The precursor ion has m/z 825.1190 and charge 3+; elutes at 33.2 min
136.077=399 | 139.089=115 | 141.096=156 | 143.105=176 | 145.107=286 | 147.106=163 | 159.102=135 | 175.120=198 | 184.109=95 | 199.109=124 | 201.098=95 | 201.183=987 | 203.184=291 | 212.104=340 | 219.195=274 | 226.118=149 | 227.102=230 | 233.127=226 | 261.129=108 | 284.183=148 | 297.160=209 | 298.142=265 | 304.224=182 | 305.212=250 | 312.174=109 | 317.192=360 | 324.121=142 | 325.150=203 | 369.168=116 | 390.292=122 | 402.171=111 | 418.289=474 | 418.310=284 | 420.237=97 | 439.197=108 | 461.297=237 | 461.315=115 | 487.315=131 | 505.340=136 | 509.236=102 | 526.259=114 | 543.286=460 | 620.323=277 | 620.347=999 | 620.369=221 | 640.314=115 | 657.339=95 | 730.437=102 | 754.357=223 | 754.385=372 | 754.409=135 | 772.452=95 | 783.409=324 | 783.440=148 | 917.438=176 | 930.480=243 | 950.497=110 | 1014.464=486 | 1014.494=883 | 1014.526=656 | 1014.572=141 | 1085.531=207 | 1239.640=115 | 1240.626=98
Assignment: [+304.2054]-LSDYFPK[+304.2054]PYPNPEAAR
Assignment confidence: 99%
Not ruled out: none
From protein: Cytochrome c-1 (Cyc1, D3ZFQ8)
Location: 172-187
Protein's organism: Rattus norvegicus
Peaks accounted for: b3 at 620.35, y9 at 1014.49, b1 at 418.29, y5 at 543.29, imm Y at 136.08, y7 at 754.39, y3 at 317.19, b4 at 783.41, tag ion at 305.21, b5 at 930.48, y1 at 175.12, y8 at 917.44, b12^2+ at 1014.57, y3^2+ at 159.10, b2-H2O at 487.32, y6-NH3 at 640.31, y5-NH3 at 526.26, PNPEA internal at 509.24, b7^2+ at 730.44, y6 at 657.34

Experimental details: The origin of the sample is Rattus norvegicus. The sample: strain: Sprague-Dawley; material: whole brain tissue; time: 24 h after surgery; mixed groups: cecal ligation and puncture sepsis and sham surgery. The digesting enzyme was trypsin. The experiment used TripleTOF 5600 as its mass spectrometer.